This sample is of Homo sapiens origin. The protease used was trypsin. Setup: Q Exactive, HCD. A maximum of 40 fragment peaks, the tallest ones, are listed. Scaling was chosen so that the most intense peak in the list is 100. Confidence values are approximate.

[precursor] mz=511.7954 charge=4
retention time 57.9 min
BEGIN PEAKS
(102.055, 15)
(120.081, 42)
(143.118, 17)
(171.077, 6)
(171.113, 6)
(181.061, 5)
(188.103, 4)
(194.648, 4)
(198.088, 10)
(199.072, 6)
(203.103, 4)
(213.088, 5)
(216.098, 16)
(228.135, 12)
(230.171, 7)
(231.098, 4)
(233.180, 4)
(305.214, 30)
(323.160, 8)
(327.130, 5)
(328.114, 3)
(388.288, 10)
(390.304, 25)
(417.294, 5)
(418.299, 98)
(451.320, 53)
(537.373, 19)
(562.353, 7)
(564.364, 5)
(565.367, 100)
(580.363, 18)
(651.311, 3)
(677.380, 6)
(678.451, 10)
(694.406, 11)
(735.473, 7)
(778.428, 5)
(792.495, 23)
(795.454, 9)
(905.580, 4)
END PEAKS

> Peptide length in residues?
Number of residues: 13.

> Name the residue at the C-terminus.
Lysine, symbol K.

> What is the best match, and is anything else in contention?
1) (tmtpro)-LFIGGLNTETNEK(tmtpro) (confident)

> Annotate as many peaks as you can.
102.055  imm E
120.081  imm F
143.118  int IG-CO
171.113  int IG
188.103  int NT-CO
198.088  int NT-H2O
203.103  int TE-CO
213.088  int TE-H2O
216.098  int NT
228.135  int LN
231.098  int TE
305.214  whole tag
390.304  a1
418.299  b1
451.320  y1
537.373  a2
562.353  y2-H2O
565.367  b2
580.363  y2
677.380  y3-NH3
678.451  b3
694.406  y3
735.473  b4
778.428  y4-NH3
792.495  b5
795.454  y4
905.580  b6

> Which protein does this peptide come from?
RNA-binding motif protein, X chromosome (RBMX, P38159), residues 10 to 22 (other genes whose proteins hold it: 1).

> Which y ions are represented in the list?
y1, y2, y3 and y4.

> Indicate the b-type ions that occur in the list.
b1, b2, b3, b4, b5 and b6.